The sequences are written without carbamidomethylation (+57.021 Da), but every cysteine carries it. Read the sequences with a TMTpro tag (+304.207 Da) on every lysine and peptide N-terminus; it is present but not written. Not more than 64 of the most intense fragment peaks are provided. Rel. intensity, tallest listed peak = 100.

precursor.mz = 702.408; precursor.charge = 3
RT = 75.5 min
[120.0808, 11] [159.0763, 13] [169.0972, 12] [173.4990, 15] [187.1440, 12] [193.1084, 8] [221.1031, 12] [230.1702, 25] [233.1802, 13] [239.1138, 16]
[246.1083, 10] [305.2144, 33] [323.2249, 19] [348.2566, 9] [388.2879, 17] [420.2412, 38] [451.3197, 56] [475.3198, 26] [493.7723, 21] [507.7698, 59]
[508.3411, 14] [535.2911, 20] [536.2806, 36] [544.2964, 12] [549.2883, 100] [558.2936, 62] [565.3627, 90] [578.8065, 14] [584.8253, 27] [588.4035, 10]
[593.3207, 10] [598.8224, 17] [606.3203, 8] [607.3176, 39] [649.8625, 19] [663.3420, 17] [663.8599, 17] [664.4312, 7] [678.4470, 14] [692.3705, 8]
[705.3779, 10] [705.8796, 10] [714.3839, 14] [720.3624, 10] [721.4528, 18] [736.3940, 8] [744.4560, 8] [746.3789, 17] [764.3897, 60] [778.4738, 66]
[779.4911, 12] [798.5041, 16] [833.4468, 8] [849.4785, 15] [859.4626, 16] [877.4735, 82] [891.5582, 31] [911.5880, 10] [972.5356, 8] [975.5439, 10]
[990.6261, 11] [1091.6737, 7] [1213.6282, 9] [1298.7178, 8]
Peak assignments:
159.08 → int(GT)
221.10 → int(HT-H2O)
239.11 → int(HT)
305.21 → intact tag
420.24 → b1
451.32 → y1
507.77 → b6 2+
549.29 → b7-H2O 2+
558.29 → b7 2+
565.36 → y2
598.82 → b8-H2O 2+
606.32 → b2
663.34 → b3
664.43 → y3
721.45 → y4
736.39 → a4
746.38 → b4-H2O
764.39 → b4
778.47 → y5
849.48 → a5
859.46 → b5-H2O
877.47 → b5
891.56 → y6
990.63 → y7
1091.67 → y8
Best hit: DWGTLHTVIGGVNK
Probability: 99%
Bonds covered: 13 of 13 | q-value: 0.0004 | Species: Rattus norvegicus | Precursor neutral mass: 2104.202 Da | Residues the ladder does not order: none

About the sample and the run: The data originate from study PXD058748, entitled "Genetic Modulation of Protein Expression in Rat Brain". Organism of origin: Rattus norvegicus. Sample details: material: whole brain. The protein sample was treated with trypsin for digestion. Spectra were recorded on Orbitrap Fusion using HCD fragmentation.